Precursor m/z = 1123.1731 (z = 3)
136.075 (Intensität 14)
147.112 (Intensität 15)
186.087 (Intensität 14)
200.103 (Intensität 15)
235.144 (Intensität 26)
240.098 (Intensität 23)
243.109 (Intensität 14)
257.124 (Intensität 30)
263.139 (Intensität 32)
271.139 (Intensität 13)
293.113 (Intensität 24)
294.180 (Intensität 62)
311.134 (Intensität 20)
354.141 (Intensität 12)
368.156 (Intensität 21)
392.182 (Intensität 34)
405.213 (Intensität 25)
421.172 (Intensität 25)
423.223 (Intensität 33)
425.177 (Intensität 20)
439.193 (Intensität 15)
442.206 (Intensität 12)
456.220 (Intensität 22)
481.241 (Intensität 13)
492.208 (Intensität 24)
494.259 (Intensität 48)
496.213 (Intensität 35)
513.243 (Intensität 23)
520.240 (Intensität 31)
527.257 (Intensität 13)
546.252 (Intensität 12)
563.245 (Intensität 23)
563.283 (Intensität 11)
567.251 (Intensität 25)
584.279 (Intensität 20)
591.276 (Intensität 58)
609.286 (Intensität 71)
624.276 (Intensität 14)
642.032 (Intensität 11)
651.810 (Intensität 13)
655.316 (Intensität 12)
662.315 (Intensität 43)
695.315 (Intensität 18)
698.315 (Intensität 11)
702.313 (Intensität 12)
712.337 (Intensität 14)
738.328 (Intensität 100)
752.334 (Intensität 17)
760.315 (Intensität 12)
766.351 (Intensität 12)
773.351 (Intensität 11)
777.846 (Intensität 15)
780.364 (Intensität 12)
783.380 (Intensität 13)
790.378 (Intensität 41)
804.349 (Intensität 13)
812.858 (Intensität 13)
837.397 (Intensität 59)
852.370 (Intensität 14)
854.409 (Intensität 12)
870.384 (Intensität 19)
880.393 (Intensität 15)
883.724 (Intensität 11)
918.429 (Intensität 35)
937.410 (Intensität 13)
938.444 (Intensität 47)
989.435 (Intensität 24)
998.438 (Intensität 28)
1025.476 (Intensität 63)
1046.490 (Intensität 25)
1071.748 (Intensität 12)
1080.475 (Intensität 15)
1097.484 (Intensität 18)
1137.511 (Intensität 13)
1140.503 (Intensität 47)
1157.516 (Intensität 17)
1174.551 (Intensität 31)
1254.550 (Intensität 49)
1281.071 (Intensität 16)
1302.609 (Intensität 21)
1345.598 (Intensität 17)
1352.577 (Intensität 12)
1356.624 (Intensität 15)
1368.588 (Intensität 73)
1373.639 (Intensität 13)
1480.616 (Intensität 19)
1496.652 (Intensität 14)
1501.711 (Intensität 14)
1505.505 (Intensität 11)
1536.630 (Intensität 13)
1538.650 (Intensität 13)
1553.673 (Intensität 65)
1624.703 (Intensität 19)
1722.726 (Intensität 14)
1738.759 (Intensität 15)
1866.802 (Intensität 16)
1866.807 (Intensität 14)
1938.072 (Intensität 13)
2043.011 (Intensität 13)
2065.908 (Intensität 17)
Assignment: VYEQAAQQQQQAQGANAGQNNDSTVEDAEFK
Confidence in the match: 99%
PTMs: none
Molecular formula: C138H211N43O56
Calculated mass: 3366.4985 Da
Precursor error: -0.3 ppm
Bond coverage: 28 of 30
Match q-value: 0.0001
Neutral mass: 3366.497 Da
Order not shown by the fragments: V1-Y2, G14-A15
Fragment ions: 147.112 (y1 +K); 294.180 (y2 +F); 423.223 (y3 +E); 494.259 (y4 +A); 609.286 (y5 +D); 738.328 (y6 +E); 837.397 (y7 +V); 938.444 (y8 +T); 1025.476 (y9 +S); 513.243 (y9^2); 1140.503 (y10 +D); 1254.550 (y11 +N); 1368.588 (y12 +N); 1496.652 (y13 +Q); 1553.673 (y14 +G); 1624.703 (y15 +A); 812.858 (y15^2); 1738.759 (y16 +N); 1866.807 (y18 +GA); 2065.908 (y20 +AQ); 1097.484 (y21^2 +Q); 263.139 (b2 +VY); 392.182 (b3 +E); 520.240 (b4 +Q); 591.276 (b5 +A); 662.315 (b6 +A); 790.378 (b7 +Q); 918.429 (b8 +Q); 1046.490 (b9 +Q); 1174.551 (b10 +Q); 1302.609 (b11 +Q); 1373.639 (b12 +A); 1501.711 (b13 +Q); 405.213 (y3-18); 1536.630 (y14-17); 804.349 (y15-17^2); 1281.071 (y24-17^2); 773.351 (b7-17); 1157.516 (b10-17); 1356.624 (b12-17); 235.144 (a2); 563.283 (a5); 186.087 (int(QG)); 200.103 (int(QA)); 243.109 (int(QN)); 257.124 (int(QQ)); 271.139 (int(QAA)); 293.113 (int(YE)); 421.172 (int(YEQ)); 456.220 (int(AQQQ)); 492.208 (int(YEQA)); 136.075 (imm. Y)

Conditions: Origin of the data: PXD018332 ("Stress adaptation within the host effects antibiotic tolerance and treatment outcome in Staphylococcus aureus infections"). organism=Staphylococcus aureus. The study asks how host-mediated stress (acidic pH, neutrophils, murine abscesses) and antibiotic treatment promote antibiotic-tolerant persisters in Staphylococcus aureus. Proteomics of insoluble protein fractions was used to link protein aggregation with dormancy and regrowth. Recorded for this sample: extract: insoluble protein fraction, trypsin digest. Digestion enzyme: trypsin. Mass spectrometer used: Q Exactive.